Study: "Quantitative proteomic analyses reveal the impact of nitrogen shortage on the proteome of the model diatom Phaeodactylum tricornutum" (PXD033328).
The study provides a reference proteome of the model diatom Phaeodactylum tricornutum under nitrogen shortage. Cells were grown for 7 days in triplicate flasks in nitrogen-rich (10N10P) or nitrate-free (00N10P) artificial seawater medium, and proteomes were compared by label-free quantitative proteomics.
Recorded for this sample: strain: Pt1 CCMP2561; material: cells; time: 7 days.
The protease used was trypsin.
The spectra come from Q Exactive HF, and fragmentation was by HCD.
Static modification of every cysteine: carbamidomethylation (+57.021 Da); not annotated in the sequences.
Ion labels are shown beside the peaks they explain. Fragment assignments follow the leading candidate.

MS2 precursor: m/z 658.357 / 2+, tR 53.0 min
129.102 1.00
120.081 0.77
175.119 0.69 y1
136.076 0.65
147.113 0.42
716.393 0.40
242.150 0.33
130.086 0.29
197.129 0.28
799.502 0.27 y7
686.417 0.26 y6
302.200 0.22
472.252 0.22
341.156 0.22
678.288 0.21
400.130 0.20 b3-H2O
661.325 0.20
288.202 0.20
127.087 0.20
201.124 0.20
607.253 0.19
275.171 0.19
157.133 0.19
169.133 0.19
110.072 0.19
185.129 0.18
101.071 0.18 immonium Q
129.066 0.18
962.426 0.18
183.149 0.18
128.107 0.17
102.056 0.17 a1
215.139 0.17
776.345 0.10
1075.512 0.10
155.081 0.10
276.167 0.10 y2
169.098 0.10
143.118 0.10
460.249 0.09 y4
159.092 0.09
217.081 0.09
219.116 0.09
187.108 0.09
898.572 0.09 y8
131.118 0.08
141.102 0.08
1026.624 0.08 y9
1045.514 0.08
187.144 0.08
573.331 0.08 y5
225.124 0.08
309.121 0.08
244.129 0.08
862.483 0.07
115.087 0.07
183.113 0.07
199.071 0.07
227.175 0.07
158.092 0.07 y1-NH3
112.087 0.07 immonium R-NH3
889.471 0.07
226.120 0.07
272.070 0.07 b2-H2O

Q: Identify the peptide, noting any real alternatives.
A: ECQVLILSPTR
Assignment confidence: 0.99
Next best: n/a

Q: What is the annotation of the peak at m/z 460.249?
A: That peak, m/z 460.249, is y4: the last 4 residues (SPTR), charge 1+.

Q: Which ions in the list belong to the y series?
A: y1, y2, y4, y5, y6, y7, y8 and y9.

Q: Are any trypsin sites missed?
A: None present.